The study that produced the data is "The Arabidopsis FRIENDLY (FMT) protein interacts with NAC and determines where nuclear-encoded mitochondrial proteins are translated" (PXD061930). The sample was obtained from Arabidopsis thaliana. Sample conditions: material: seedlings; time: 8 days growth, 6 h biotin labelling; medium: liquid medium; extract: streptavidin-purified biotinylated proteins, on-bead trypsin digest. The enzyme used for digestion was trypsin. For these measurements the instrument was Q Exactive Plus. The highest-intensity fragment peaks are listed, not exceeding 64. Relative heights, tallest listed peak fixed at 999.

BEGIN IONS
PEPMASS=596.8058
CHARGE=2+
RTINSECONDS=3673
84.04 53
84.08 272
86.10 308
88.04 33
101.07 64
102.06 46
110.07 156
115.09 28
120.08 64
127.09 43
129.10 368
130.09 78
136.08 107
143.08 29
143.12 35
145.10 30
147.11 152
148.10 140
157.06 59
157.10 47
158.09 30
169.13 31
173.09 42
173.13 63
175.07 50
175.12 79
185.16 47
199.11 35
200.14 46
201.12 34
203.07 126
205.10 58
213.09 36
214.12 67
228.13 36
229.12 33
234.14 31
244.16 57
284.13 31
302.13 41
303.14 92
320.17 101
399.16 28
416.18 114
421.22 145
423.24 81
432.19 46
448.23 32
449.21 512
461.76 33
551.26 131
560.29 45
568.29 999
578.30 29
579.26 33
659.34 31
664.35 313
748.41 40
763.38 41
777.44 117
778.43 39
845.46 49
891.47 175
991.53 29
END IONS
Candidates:
- SDVNIIETSSK	0.99
PTMs: none; Molecular formula: C49H85N13O21; Theoretical neutral mass: 1191.5983 Da; Precursor mass error: -1.0 ppm; Intensity explained: 39%; Backbone bonds with an ion: 7 of 10; Order not fixed by the main ion series: S1-D2, E7-S9
Peak annotations:
147.11: y1+ +K
234.14: y2+ +S
551.26: y5+ +ETS
664.35: y6+ +I
777.44: y7+ +I
891.47: y8+ +N
203.07: b2+ +SD
302.13: b3+ +V
416.18: b4+ +N
129.10: y1-H2O+
130.09: y1-NH3+
284.13: b3-H2O+
399.16: b4-NH3+
175.07: a2+
84.04: immonium E-H2O
84.08: immonium K-NH3
86.10: immonium L/I
88.04: immonium D
102.06: immonium E